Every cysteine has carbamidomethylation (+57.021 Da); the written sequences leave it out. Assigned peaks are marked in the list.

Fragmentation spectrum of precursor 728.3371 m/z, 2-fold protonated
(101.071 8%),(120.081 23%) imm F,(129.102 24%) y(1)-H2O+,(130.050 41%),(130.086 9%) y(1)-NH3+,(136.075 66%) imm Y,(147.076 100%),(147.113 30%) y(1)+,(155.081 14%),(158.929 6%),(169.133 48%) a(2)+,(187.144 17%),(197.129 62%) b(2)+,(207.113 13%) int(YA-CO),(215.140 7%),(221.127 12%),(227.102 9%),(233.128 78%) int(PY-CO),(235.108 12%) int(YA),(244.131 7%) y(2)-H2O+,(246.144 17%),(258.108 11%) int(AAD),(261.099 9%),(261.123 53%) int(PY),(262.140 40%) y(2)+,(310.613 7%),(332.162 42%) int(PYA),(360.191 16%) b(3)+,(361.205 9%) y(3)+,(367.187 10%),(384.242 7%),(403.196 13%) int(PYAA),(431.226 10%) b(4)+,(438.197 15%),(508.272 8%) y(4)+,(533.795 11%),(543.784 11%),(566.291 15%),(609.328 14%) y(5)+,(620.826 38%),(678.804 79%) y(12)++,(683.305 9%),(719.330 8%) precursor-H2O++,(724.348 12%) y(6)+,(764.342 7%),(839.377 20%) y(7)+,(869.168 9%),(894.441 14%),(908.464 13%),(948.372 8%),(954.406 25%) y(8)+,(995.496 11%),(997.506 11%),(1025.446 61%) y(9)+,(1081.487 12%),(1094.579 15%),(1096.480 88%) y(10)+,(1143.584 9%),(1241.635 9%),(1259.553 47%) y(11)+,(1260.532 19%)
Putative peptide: VPYAADDDTFVDK (high, 99%)
Elemental formula: C65H94N14O24
Intensity explained: 65%
Cleavages seen: 12 of 12
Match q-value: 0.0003
Observed mass: 1454.660 Da

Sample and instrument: The sample analysed here came from Physcomitrium patens. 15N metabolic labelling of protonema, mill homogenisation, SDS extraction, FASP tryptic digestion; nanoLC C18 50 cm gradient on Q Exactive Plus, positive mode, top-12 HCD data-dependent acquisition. Sample details: material: protonema; treatment: high light; time: 1 h; mixed genotypes: wild type background (plastid roGFP2 sensor line) and gr1 knockout. Proteolytic enzyme: trypsin. Fragment ions were generated by HCD.